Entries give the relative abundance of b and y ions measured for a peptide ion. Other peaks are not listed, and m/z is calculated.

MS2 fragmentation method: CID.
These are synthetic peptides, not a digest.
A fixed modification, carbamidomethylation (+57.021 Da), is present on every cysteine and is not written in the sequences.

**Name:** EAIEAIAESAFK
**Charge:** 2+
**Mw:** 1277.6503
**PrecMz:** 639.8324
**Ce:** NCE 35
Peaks
201.087 | 4 "b2"
294.181 | 8 "y2"
314.171 | 12 "b3"
365.218 | 7 "y3"
383.211 | 1 "y7++"
418.729 | 1 "y8++"
443.214 | 6 "b4"
452.250 | 26 "y4"
483.251 | 3 "y9++"
514.251 | 13 "b5"
539.793 | 15 "y10++"
575.311 | 1 "y11++"
581.293 | 36 "y5"
627.335 | 18 "b6"
652.330 | 100 "y6"
698.372 | 12 "b7"
765.414 | 46 "y7"
827.415 | 11 "b8"
836.451 | 38 "y8"
914.447 | 4 "b9"
965.494 | 31 "y9"
985.484 | 3 "b10"
1078.578 | 7 "y10"
1132.552 | 6 "b11"
1149.615 | 1 "y11"
$$$$

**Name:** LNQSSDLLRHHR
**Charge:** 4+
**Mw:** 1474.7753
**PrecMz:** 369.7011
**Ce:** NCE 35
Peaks
150.417 | 1 "y3+++"
156.593 | 5 "y2++"
175.119 | 12 "y1"
202.451 | 1 "y4+++"
225.122 | 2 "y3++"
228.134 | 28 "b2"
240.146 | 1 "y5+++"
277.840 | 57 "y6+++"
303.173 | 7 "y4++"
312.178 | 4 "y2"
359.715 | 48 "y5++"
374.204 | 10 "y9+++"
416.257 | 32 "y6++"
416.890 | 100 "y10+++"
434.562 | 11 "b11+++"
449.237 | 84 "y3"
473.770 | 52 "y7++"
514.280 | 1 "b9++"
517.286 | 19 "y8++"
530.257 | 2 "b5"
560.802 | 22 "y9++"
582.810 | 6 "b10++"
605.338 | 1 "y4"
624.831 | 1 "y10++"
645.284 | 11 "b6"
651.339 | 1 "b11++"
718.422 | 1 "y5"
758.368 | 1 "b7"
831.506 | 1 "y6"
946.533 | 1 "y7"
1027.553 | 1 "b9"
$$$$

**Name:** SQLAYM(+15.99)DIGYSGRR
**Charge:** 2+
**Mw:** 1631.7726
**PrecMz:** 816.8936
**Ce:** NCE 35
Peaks
329.182 | 5 "b3"
331.220 | 1 "y2"
388.242 | 2 "y3"
400.219 | 6 "b4"
404.725 | 10 "y7++"
462.238 | 1 "y8++"
475.274 | 1 "y4"
563.282 | 6 "b5"
617.288 | 3 "y10++"
638.337 | 1 "y5"
695.358 | 5 "y6"
709.348 | 5 "y12++"
710.318 | 3 "b6"
773.378 | 5 "y13++"
808.442 | 100 "y7"
825.345 | 5 "b7"
923.469 | 3 "y8"
938.429 | 3 "b8"
995.450 | 1 "b9"
1158.514 | 1 "b10"
1233.568 | 1 "y10"
1245.546 | 2 "b11"
1302.567 | 1 "b12"
1304.605 | 1 "y11"
1417.689 | 1 "y12"
1458.668 | 4 "b13"
$$$$

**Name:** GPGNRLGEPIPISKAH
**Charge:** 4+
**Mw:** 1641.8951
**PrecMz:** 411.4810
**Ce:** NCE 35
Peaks
148.085 | 1 "y4+++"
155.081 | 4 "b2"
156.077 | 10 "y1"
185.780 | 1 "y5+++"
212.103 | 2 "b3"
221.624 | 1 "y4++"
227.114 | 3 "y2"
241.627 | 1 "b5++"
255.825 | 1 "y7+++"
278.166 | 1 "y5++"
288.176 | 8 "y8+++"
298.169 | 6 "b6++"
326.146 | 2 "b4"
326.680 | 100 "b7++"
326.692 | 100 "y6++"
331.191 | 1 "y9+++"
350.198 | 3 "y10+++"
355.209 | 13 "y3"
383.235 | 6 "y7++"
387.892 | 3 "y11+++"
391.201 | 12 "b8++"
431.761 | 12 "y8++"
439.728 | 33 "b9++"
439.926 | 33 "y12+++"
442.241 | 22 "y4"
472.937 | 3 "b14+++"
477.940 | 18 "y13+++"
482.247 | 19 "b5"
496.270 | 39 "b10++"
496.282 | 39 "y9++"
496.616 | 39 "b15+++"
496.948 | 86 "y14+++"
524.793 | 15 "y10++"
529.298 | 3 "y15+++"
544.796 | 11 "b11++"
555.325 | 6 "y5"
581.335 | 2 "y11++"
595.331 | 1 "b6"
601.338 | 2 "b12++"
652.353 | 41 "b7"
652.378 | 41 "y6"
659.385 | 1 "y12++"
708.902 | 1 "b14++"
744.420 | 1 "b15++"
765.462 | 1 "y7"
781.395 | 4 "b8"
793.444 | 1 "y15++"
862.515 | 1 "y8"
878.448 | 1 "b9"
991.532 | 1 "b10"
991.557 | 1 "y9"
1048.579 | 1 "y10"
$$$$

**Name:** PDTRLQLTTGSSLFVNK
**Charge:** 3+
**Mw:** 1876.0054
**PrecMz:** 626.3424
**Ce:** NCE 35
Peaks
213.087 | 6 "b2"
254.150 | 2 "y4++"
261.156 | 21 "y2"
310.692 | 2 "y5++"
314.135 | 2 "b3"
354.208 | 3 "y6++"
356.193 | 24 "b6++"
360.224 | 9 "y3"
412.735 | 29 "b7++"
426.235 | 9 "y8++"
463.259 | 38 "b8++"
470.236 | 11 "b4"
476.759 | 17 "y9++"
507.293 | 31 "y4"
513.783 | 34 "b9++"
527.282 | 17 "y10++"
542.293 | 25 "b10++"
583.320 | 21 "b5"
585.809 | 10 "b11++"
620.377 | 22 "y5"
629.325 | 1 "b12++"
647.854 | 6 "y12++"
685.867 | 11 "b13++"
704.396 | 7 "y13++"
707.409 | 26 "y6"
759.402 | 23 "b14++"
782.446 | 9 "y14++"
794.441 | 45 "y7"
808.936 | 52 "b15++"
824.462 | 38 "b7"
832.970 | 31 "y15++"
851.462 | 100 "y8"
865.957 | 18 "b16++"
890.484 | 34 "y16++"
925.510 | 25 "b8"
952.510 | 60 "y9"
1026.558 | 3 "b9"
1053.557 | 18 "y10"
1083.579 | 6 "b10"
1166.642 | 5 "y11"
1170.611 | 2 "b11"
1257.643 | 1 "b12"
1370.727 | 1 "b13"
$$$$

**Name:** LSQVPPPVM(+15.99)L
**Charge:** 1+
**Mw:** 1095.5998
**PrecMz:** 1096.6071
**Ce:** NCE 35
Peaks
329.182 | 1 "b3"
378.206 | 1 "y3"
428.250 | 1 "b4"
475.258 | 2 "y4"
525.303 | 1 "b5"
572.311 | 6 "y5"
622.356 | 1 "b6"
669.364 | 100 "y6"
719.409 | 1 "b7"
768.432 | 2 "y7"
818.477 | 3 "b8"
896.491 | 1 "y8"
965.512 | 6 "b9"
983.523 | 1 "y9"
$$$$

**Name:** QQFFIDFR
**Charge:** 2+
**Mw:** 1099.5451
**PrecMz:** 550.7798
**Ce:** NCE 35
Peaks
175.119 | 2 "y1"
257.124 | 4 "b2"
322.187 | 100 "y2"
349.187 | 1 "y5++"
404.193 | 3 "b3"
422.721 | 9 "y6++"
437.214 | 93 "y3"
486.751 | 1 "y7++"
550.298 | 1 "y4"
551.261 | 1 "b4"
664.345 | 1 "b5"
697.367 | 26 "y5"
779.372 | 18 "b6"
844.435 | 22 "y6"
926.441 | 1 "b7"
972.494 | 1 "y7"
$$$$

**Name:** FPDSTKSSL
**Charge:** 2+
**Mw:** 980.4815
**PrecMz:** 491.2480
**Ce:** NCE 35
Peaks
219.134 | 2 "y2"
245.128 | 9 "b2"
268.158 | 1 "y5++"
306.166 | 1 "y3"
338.669 | 1 "b6++"
360.155 | 6 "b3"
369.187 | 1 "y7++"
382.185 | 1 "b7++"
417.714 | 100 "y8++"
425.701 | 7 "b8++"
434.261 | 6 "y4"
447.187 | 2 "b4"
535.309 | 4 "y5"
548.235 | 1 "b5"
622.341 | 10 "y6"
676.330 | 4 "b6"
737.368 | 33 "y7"
763.362 | 2 "b7"
834.420 | 10 "y8"
850.394 | 2 "b8"
$$$$

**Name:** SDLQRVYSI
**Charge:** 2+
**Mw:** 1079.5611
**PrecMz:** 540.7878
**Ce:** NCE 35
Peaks
203.066 | 3 "b2"
219.134 | 46 "y2"
316.150 | 5 "b3"
350.193 | 1 "b6++"
382.197 | 27 "y3"
383.216 | 3 "y6++"
431.725 | 8 "b7++"
439.758 | 23 "y7++"
444.209 | 6 "b4"
475.241 | 53 "b8++"
481.266 | 7 "y4"
497.272 | 1 "y8++"
600.310 | 11 "b5"
637.367 | 15 "y5"
699.378 | 47 "b6"
765.425 | 12 "y6"
862.442 | 100 "b7"
878.509 | 6 "y7"
949.474 | 20 "b8"
993.536 | 1 "y8"
$$$$

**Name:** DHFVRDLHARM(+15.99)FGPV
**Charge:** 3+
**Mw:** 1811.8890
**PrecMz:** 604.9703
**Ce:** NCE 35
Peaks
200.584 | 1 "b3++"
215.139 | 7 "y2"
250.119 | 1 "b4++"
253.093 | 13 "b2"
272.160 | 2 "y3"
328.169 | 2 "b5++"
385.683 | 4 "b6++"
397.205 | 1 "y7++"
400.162 | 4 "b3"
419.229 | 2 "y4"
442.225 | 2 "b7++"
465.734 | 9 "y8++"
499.230 | 4 "b4"
510.754 | 13 "b8++"
522.276 | 100 "y9++"
546.273 | 9 "b9++"
566.264 | 6 "y5"
624.323 | 3 "b10++"
655.331 | 7 "b5"
657.840 | 2 "y11++"
697.841 | 4 "b11++"
707.375 | 19 "y12++"
722.365 | 6 "y6"
770.358 | 54 "b6"
771.375 | 31 "b12++"
780.909 | 70 "y13++"
793.403 | 19 "y7"
799.886 | 49 "b13++"
848.412 | 2 "b14++"
849.438 | 1 "y14++"
883.442 | 5 "b7"
930.461 | 2 "y8"
1020.501 | 1 "b8"
1043.546 | 1 "y9"
1091.538 | 1 "b9"
1158.572 | 1 "y10"
1247.639 | 1 "b10"
$$$$

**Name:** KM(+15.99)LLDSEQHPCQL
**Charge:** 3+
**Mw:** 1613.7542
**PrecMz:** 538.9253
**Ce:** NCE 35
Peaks
195.114 | 1 "b3++"
251.657 | 1 "b4++"
260.160 | 2 "y2"
276.138 | 1 "b2"
309.170 | 1 "b5++"
352.686 | 1 "b6++"
389.222 | 1 "b3"
391.684 | 1 "y6++"
417.207 | 8 "b7++"
420.191 | 1 "y3"
481.237 | 3 "b8++"
499.722 | 1 "y8++"
502.306 | 2 "b4"
517.244 | 3 "y4"
549.766 | 8 "b9++"
557.235 | 1 "y9++"
598.292 | 1 "b10++"
617.333 | 3 "b5"
654.303 | 1 "y5"
670.319 | 1 "y11++"
678.308 | 27 "b11++"
704.365 | 2 "b6"
742.337 | 100 "b12++"
782.361 | 1 "y6"
833.407 | 2 "b7"
911.404 | 1 "y7"
961.466 | 1 "b8"
998.436 | 1 "y8"
1098.525 | 1 "b9"
$$$$

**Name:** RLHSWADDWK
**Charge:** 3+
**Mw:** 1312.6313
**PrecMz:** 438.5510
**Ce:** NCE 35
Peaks
147.113 | 2 "y1"
167.100 | 1 "y2++"
204.129 | 2 "b3++"
247.645 | 3 "b4++"
270.192 | 5 "b2"
282.127 | 1 "y4++"
333.192 | 90 "y2"
340.685 | 13 "b5++"
376.204 | 6 "b6++"
407.251 | 19 "b3"
410.685 | 4 "y6++"
433.717 | 4 "b7++"
448.219 | 3 "y3"
454.201 | 4 "y7++"
491.230 | 100 "b8++"
494.283 | 6 "b4"
522.730 | 1 "y8++"
563.246 | 5 "y4"
579.272 | 1 "y9++"
584.270 | 3 "b9++"
634.283 | 17 "y5"
680.363 | 2 "b5"
751.400 | 1 "b6"
820.362 | 3 "y6"
866.427 | 1 "b7"
907.394 | 1 "y7"
981.454 | 1 "b8"
$$$$